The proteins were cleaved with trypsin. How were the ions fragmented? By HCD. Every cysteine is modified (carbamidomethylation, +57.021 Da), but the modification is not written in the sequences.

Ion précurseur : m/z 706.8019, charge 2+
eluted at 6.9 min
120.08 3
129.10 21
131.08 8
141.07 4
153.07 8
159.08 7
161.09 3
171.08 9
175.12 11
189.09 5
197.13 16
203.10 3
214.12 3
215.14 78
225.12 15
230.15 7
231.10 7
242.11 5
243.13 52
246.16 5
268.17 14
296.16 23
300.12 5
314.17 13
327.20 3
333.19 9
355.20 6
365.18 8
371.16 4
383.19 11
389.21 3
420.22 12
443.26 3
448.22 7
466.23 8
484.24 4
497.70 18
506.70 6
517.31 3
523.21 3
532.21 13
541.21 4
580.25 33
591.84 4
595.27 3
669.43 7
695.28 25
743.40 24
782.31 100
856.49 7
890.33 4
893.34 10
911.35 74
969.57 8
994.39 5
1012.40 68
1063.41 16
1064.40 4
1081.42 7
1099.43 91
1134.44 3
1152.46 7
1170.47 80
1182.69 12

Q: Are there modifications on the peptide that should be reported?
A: None to report.

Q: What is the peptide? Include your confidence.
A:
* ELASTESDCSSAR (very high)

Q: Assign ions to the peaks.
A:
782.31: y7
1099.43: y10
1170.47: y11
215.14: a2
911.35: y8
1012.40: y9
243.13: b2
580.25: y5
695.28: y6
296.16: b3-H2O
497.70: y9-H2O²⁺
225.12: b2-H2O
314.17: b3
420.22: y4
175.12: y1
383.19: b4-H2O
893.34: y8-H2O
171.08: internal ST-H2O
333.19: y3
131.08: internal AS-CO
1081.42: y10-H2O
1152.46: y11-H2O
231.10: internal TE
159.08: internal AS
506.70: y9²⁺
994.39: y9-H2O
246.16: y2
189.09: internal ST
141.07: internal AS-H2O
541.21: y10-H2O²⁺
484.24: b5-H2O
203.10: internal TE-CO
161.09: internal ST-CO
Another precursor seems to contribute: TKGGVLLPEKGQGK, 2+, precursor 706.42. Ions: b2 230.15, y4 389.21, b5 443.26, y5 517.31, b7 669.43, y7 743.40, y8 856.49, y9 969.57